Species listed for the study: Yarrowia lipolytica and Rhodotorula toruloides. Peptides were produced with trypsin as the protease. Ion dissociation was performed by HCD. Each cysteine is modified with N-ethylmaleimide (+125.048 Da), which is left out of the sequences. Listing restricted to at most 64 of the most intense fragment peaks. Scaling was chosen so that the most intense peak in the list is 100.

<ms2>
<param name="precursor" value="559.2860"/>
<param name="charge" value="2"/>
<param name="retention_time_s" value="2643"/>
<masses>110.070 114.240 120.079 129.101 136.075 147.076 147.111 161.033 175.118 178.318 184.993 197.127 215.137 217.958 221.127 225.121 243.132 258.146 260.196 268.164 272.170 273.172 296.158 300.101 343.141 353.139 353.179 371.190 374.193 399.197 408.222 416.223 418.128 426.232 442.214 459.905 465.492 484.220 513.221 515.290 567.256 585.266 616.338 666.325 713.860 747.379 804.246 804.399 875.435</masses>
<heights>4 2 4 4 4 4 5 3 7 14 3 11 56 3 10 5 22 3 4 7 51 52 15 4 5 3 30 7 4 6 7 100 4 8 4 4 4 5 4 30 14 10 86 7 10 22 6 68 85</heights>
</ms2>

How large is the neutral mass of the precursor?
Mass (neutral) 1116.557 Da, computed as (m/z − 1.00728) × 2.

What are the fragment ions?
m/z 175.118: y1
m/z 416.223: y4
m/z 515.290: y5
m/z 258.146: y5^2
m/z 616.338: y6
m/z 747.379: y7
m/z 374.193: y7^2
m/z 804.399: y8
m/z 875.435: y9
m/z 243.132: b2
m/z 371.190: b4
m/z 399.197: y4-NH3
m/z 225.121: b2-H2O
m/z 296.158: b3-H2O
m/z 353.179: b4-H2O
m/z 484.220: b5-H2O
m/z 585.266: b6-H2O
m/z 215.137: a2
m/z 197.127: VP internal

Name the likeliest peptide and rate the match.
  ELAGMTVPSGR (99%)

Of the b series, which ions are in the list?
b2 and b4.

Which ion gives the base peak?
You are looking at y4 at m/z 416.223, which corresponds to the last 4 residues (PSGR), charge 1+.

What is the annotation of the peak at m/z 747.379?
mz=747.379; ion=y7; description=the last 7 residues (MTVPSGR), charge 1+